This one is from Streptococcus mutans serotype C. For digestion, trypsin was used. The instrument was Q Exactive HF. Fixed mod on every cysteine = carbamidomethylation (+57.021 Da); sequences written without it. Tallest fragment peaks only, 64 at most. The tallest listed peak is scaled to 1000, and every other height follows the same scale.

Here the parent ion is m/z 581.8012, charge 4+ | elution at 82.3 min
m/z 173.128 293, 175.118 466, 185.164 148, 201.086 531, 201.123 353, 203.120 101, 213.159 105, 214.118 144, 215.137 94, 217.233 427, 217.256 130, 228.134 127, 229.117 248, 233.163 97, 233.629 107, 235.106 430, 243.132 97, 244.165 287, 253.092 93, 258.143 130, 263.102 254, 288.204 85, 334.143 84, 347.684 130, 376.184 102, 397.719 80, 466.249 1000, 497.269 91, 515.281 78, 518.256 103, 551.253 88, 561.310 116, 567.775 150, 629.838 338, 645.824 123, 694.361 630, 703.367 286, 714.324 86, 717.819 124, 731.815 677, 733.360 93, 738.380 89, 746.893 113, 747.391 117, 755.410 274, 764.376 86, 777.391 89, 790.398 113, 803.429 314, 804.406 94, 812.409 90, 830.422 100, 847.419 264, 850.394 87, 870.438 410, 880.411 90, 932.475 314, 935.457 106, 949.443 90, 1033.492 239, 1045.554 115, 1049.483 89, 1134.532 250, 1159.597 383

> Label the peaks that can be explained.
y11-H2O++ at 694.36, y9 at 1159.60, y10++ at 629.84, y6 at 803.43, y7 at 932.48, y11++ at 703.37, y14++ at 847.42, y12++ M+1 at 747.39, y8 at 1045.55, y12++ at 746.89, y13++ at 790.40, b5 at 518.26, int(IDF) at 376.18, b10-NH3 at 1049.48, y12-NH3++ at 738.38

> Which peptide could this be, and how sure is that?
AAIDFLNSSFVNLENKEERK
Reliability: almost certain, 99%
Other candidates: -

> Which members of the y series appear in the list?
y6, y7, y8, y9, y10, y11, y12, y13 and y14.

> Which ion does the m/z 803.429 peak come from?
m/z 803.429 represents y6, namely the last 6 residues (NKEERK), charge 1+.

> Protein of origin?
Glucose-6-phosphate isomerase (pgi, Q9X670), residues 91 to 110.